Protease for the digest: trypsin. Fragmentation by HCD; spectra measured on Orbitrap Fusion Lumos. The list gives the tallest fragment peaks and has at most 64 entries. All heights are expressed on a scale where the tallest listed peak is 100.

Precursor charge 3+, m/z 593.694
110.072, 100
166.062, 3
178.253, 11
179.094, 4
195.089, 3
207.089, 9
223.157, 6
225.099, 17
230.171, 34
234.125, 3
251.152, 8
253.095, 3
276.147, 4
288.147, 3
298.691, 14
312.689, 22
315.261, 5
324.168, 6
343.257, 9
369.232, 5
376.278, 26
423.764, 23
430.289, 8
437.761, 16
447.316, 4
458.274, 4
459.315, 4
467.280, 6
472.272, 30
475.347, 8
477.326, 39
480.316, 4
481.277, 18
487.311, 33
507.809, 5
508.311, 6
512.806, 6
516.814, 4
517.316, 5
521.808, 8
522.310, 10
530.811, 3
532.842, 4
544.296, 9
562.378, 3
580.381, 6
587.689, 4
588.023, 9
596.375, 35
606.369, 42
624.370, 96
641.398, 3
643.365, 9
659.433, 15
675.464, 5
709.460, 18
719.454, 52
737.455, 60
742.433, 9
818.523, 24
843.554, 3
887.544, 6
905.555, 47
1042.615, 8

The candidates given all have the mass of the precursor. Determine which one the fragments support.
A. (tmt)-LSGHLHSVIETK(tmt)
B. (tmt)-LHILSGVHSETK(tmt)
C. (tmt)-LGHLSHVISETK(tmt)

A.

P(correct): 99%
Peak identities: y1 +K(tmt) 376.278 | y2 +T 477.326 | y3 +E 606.369 | y4 +I 719.454 | y5 +V 818.523 | y6 +S 905.555 | y7 +H 1042.615 | y7^2 521.808 | b1 +(tmt)-L 343.257 | b2 +S 430.289 | b3 +G 487.311 | b4 +H 624.370 | b4^2 312.689 | b5 +L 737.455 | b5^2 369.232 | b6^2 +H 437.761 | b7^2 +S 481.277 | b8^2 +V 530.811 | y6-H2O 887.544 | y7-H2O^2 512.806 | b7-H2O^2 472.272 | a1 315.261 | a3 459.315 | a4 596.375 | a5 709.460 | p-H2O^3 587.689 | p-NH3^3 588.023 | GH internal 195.089 | HS-H2O internal 207.089 | HL-CO internal 223.157 | HS internal 225.099 | HL internal 251.152 | HSV internal 324.168 | imm(H) 110.072 | intact tag 230.171